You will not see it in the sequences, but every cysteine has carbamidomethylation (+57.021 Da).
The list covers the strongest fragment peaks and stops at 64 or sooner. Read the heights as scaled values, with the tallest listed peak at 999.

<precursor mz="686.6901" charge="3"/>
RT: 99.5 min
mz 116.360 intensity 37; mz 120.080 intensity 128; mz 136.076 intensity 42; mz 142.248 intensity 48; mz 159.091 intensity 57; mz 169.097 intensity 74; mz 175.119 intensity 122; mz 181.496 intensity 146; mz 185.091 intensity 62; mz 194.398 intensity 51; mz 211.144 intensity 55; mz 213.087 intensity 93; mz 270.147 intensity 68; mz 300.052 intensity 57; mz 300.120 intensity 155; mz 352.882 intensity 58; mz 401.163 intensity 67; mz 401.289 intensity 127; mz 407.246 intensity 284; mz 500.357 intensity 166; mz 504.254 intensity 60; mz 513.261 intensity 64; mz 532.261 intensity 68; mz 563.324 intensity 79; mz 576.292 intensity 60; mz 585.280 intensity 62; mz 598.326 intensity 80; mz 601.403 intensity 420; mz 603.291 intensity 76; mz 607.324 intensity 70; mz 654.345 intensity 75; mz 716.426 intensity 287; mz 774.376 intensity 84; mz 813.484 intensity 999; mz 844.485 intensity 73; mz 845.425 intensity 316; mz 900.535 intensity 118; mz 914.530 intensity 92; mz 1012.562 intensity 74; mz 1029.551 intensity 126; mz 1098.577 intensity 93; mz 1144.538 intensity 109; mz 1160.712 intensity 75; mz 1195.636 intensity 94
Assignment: APTWFLEPSDTPDTVIIR (prob. 0.99)
Modified residues: none | Elemental formula: C95H144N22O29 | Mass error: +0.7 ppm | Intensity explained: 75% | Bonds covered: 12 of 17 | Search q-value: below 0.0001 | Species: Toxoplasma gondii
Ion assignments:
120.080 → immonium F
159.091 → immonium W
169.097 → b2
175.119 → y1
185.091 → internal-PS
213.087 → internal-PD
270.147 → b3
300.120 → internal-PSD
401.289 → y3
407.246 → y7(2+)
500.357 → y4
585.280 → b5-H2O
598.326 → y11-H2O(2+)
601.403 → y5
603.291 → b5
607.324 → y11(2+)
716.426 → y6
813.484 → y7
845.425 → b7
914.530 → y8
1029.551 → y9
1098.577 → y10-H2O
1144.538 → b10
1195.636 → y11-H2O

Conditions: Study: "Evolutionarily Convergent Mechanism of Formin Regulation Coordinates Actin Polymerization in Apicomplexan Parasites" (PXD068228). The sample originates from Toxoplasma gondii ME49. Proteolytic enzyme: trypsin. The peptides were measured on Orbitrap Eclipse.